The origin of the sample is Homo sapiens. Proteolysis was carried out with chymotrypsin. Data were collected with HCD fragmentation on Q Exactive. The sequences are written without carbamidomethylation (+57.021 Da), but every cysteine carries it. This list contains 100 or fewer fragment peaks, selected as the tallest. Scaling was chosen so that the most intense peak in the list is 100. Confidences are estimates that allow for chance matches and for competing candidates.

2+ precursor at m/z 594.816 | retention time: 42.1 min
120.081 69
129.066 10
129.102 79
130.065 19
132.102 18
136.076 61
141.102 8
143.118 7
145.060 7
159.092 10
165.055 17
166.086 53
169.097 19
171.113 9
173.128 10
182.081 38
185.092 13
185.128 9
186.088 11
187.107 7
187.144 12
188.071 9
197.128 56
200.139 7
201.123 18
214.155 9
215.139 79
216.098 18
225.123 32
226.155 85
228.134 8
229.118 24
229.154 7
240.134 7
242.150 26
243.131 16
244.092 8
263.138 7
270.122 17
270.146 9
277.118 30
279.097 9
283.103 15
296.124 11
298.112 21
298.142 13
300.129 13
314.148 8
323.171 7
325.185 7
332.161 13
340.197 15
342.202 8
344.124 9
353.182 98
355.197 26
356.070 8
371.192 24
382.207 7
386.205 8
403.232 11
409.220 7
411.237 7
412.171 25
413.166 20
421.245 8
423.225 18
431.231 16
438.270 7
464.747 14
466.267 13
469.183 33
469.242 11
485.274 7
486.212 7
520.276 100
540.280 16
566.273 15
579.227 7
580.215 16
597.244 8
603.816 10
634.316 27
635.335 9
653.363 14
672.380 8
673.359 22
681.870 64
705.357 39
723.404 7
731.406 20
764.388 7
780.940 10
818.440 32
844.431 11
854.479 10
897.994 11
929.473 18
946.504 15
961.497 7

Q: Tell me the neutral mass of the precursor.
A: Take the m/z, subtract 1.00728, multiply what remains by 2, and you get 1187.617 Da.

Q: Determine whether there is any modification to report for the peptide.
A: No, there is none to report.

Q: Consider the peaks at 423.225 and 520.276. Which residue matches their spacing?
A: The match is proline (P): gap 97.051, residue mass 97.053.

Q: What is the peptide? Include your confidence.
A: ELQLANPKEF - 99%

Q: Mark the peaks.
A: y1 166.086; y3 423.225; y4 520.276; y5 634.316; y6 705.357; y6++ 353.182; y7 818.440; y8 946.504; b2 243.131; b3 371.192; y2-H2O 277.118; y8-NH3 929.473; y8-H2O++ 464.747; b2-H2O 225.123; b4-H2O 466.267; a2 215.139; internal NPK 340.197; internal PKE 355.197; internal ANPK 411.237; internal NPKE 469.242; Imm-F 120.081